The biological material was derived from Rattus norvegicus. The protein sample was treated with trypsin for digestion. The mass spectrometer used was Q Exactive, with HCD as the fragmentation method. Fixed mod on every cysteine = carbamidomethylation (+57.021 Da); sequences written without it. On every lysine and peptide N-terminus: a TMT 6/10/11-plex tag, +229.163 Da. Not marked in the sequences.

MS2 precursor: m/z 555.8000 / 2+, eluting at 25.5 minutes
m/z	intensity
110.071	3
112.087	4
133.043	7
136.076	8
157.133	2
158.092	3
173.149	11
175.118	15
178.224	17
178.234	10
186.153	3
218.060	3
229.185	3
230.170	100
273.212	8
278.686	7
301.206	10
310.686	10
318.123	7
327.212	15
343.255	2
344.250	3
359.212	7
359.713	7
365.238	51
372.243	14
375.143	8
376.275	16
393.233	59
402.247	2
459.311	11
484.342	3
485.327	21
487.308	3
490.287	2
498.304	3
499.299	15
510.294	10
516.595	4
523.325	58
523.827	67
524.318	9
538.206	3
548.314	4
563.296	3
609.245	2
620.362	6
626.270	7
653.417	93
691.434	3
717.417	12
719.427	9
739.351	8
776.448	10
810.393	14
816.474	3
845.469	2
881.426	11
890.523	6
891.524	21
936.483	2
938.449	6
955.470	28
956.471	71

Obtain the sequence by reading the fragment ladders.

The uncharged mass of the precursor at m/z 555.8000 (2+) is 1109.585 Da.

y ions read from the C-terminal end; the starting point is water plus a proton (19.018):
y1 175.118: +156.100 = R
y(n) 626.270: +451.152 = residues left unassigned
y(n) 739.351: +113.081 = L/I
y(n) 810.393: +71.042 = A
Going from the last y ion to the whole peptide (MH+): 300.20 = A with the terminal +229.16

b fragments, read from the N-terminus, starting with one proton (1.007):
b1 301.206: +300.199 = A with the terminal +229.16
b2 372.243: +71.037 = A
b3 485.327: +113.084 = L/I
b5 719.427: +234.100 = possibly A + Y, or F + S, or H + P (order not shown)
b6 776.448: +57.021 = G
b7 936.483: +160.035 = C(+57.02)
Mass difference, last b ion to MH+ minus H2O: 156.10 = R

Combined: AAL(234.100 Da)GCR. These steps give only the mass of each gap. Mass does not tell L from I, so L stands for either.

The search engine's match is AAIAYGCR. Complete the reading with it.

- AY: calculated 234.100, observed 234.100
Calculated mass 1109.585 Da; observed 1109.585 Da.

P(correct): 0.99
Identified fragments:
mz,ion
112.087,imm(R-NH3)
133.043,imm(C(cam))
136.076,imm(Y)
158.092,y1-NH3
175.118,y1
230.170,cleaved tag
273.212,a1
301.206,b1
318.123,y2-NH3
344.250,a2
372.243,b2
375.143,y3-NH3
485.327,b3
538.206,y4-NH3
609.245,y5-NH3
626.270,y5
691.434,a5
719.427,b5
739.351,y6
776.448,b6
810.393,y7
936.483,b7